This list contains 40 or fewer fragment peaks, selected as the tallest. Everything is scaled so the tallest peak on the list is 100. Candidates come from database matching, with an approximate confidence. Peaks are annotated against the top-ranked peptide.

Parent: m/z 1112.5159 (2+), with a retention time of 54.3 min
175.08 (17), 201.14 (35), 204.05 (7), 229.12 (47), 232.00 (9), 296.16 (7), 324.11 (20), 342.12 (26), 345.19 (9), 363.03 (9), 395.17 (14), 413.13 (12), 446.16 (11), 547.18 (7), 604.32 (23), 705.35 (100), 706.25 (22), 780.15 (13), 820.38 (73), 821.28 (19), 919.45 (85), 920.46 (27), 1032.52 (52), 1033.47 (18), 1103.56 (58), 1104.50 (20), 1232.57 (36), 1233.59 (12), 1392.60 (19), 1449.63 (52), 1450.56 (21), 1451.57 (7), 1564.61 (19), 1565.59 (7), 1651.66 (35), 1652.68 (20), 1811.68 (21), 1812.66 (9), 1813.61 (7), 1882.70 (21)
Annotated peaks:
175.08 → y1 +R
446.16 → y4 +SAI
547.18 → y5 +T
604.32 → y6 +G
705.35 → y7 +T
820.38 → y8 +D
919.45 → y9 +V
1032.52 → y10 +I
1232.57 → y12 +EA
1392.60 → y13 +C[+57.0215]
1449.63 → y14 +G
1564.61 → y15 +D
1651.66 → y16 +S
1811.68 → y17 +C[+57.0215]
1882.70 → y18 +A
229.12 → b2 +EV
342.12 → b3 +I
413.13 → b4 +A
324.11 → b3-H2O
395.17 → b4-H2O
201.14 → a2
706.25 → y7 isotope
821.28 → y8 isotope
920.46 → y9 isotope
1033.47 → y10 isotope
1233.59 → y12 isotope
1450.56 → y14 isotope
1565.59 → y15 isotope
1652.68 → y16 isotope
1812.66 → y17 isotope
Interpretation: EVIAC[+57.0215]SDGC[+57.0215]EAIVDTGTSAIR
Assignment confidence: 0.99
PTMs: carbamidomethylation on C5 and carbamidomethylation on C9; Formula: C89H150N26O36S2; Monoisotopic mass: 2223.0147 Da; Error: +1.1 ppm; Bond coverage: 16 of 20; Neutral mass: 2223.017 Da; Residues whose order the peaks leave open: E1-V2, E10-A11, S18-I20

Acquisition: Proteins were subjected to digestion with trypsin. Fragmentation: HCD. MS2 resolution: low (0.5 m/z tolerance).